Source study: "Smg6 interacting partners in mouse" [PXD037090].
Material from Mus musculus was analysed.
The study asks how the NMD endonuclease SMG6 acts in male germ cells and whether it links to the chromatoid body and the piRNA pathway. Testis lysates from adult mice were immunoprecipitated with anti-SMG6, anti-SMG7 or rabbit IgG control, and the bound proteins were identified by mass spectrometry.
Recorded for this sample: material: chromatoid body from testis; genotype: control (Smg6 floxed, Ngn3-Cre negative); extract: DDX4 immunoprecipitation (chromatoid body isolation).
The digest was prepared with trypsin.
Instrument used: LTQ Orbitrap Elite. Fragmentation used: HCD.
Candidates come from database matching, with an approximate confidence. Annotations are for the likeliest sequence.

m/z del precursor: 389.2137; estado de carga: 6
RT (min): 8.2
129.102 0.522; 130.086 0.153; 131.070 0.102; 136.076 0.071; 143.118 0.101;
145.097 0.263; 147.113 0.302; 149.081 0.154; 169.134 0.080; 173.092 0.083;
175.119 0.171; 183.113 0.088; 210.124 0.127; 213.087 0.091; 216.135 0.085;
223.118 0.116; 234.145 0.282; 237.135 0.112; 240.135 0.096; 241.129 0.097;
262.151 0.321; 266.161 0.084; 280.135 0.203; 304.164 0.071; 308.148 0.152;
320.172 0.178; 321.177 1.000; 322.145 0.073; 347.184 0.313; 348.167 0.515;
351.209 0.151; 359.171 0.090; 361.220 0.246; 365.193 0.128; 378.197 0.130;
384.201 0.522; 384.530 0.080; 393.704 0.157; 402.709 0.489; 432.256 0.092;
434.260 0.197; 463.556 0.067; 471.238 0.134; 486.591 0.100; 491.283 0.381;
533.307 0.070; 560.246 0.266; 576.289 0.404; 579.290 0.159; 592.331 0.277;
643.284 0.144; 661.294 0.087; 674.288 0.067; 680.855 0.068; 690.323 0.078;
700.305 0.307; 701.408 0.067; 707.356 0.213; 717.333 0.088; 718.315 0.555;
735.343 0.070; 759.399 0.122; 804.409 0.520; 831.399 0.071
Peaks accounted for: y1 = 175.119; y2 = 262.151; y3 = 361.220; y4 = 432.256; y5 = 533.307; y7 = 759.399; y12++ = 680.855; y13+++ = 486.591; b2 = 173.092; a2 = 145.097
Interpretation: TAPVHKPAAPSEEKKPETAVSR (90%)
PTMs: none
Chemical formula: C101H168N30O33
Monoisotopic mass: 2329.2390 Da
Precursor error: -0.2 ppm
Explained intensity: 12%
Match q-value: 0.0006
Protein: Capping protein-inhibiting regulator of actin dynamics (Cracd, Q5PR69)
Position in protein: 1199-1220
Neutral mass: 2329.239 Da
Residues whose order the peaks leave open: T1-A2, P3-A9, S11-K15, P16-E17